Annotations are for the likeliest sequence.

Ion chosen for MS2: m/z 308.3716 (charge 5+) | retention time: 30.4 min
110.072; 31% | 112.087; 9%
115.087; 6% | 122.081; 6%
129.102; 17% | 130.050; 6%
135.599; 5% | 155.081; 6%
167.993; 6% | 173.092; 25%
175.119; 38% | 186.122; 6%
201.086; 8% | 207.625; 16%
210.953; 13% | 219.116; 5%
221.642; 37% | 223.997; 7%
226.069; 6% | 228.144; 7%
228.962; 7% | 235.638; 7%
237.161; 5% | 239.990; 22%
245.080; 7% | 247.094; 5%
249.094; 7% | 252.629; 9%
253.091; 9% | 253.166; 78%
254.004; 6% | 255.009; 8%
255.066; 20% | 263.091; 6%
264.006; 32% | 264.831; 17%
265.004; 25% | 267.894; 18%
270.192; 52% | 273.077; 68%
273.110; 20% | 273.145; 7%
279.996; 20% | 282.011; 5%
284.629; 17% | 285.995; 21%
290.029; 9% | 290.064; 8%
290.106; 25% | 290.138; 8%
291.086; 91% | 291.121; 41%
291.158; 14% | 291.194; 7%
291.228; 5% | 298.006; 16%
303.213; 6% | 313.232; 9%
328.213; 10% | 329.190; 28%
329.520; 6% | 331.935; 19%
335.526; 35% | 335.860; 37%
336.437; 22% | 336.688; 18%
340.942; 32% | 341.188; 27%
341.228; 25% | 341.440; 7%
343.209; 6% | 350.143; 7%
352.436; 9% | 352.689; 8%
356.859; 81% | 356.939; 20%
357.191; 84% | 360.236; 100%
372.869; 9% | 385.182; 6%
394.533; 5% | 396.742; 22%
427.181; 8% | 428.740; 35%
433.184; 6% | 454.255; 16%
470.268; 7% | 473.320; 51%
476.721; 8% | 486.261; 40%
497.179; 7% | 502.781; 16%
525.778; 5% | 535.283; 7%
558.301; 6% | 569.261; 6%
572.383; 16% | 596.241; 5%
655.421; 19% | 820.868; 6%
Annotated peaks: 175.119: y1 +R; 303.213: y2 +K; 360.236: y3 +G; 473.320: y4 +L; 237.161: y4 2+; 572.383: y5 +V; 428.740: y7 2+ +HM[Oxidation]; 486.261: y8 2+ +D; 356.859: y9 3+ +P; 270.192: b2 +LR; 135.599: b2 2+; 341.228: b3 +A; 470.268: b4 +E; 235.638: b4 2+; 343.209: y3-NH3; 655.421: y6-CH4SO; 396.742: y7-CH4SO 2+; 454.255: y8-CH4SO 2+; 525.778: y9-H2O 2+; 253.166: b2-NH3; 313.232: a3; 350.143: int. PDH; 497.179: int. PDHM[Oxidation]; 110.072: imm H; 112.087: imm R-NH3; 357.191: y9 3+ M+1
Match: LRAEPDHM[Oxidation]VLGKR, 99%
Mods: oxidation on M8; Share of listed intensity explained: 40%; Bond coverage: 10 of 12; Protein's organism: Homo sapiens; Precursor neutral mass: 1536.822 Da

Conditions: The biological source of the sample is Homo sapiens. The enzyme used for digestion was trypsin. Method used for fragmentation: HCD.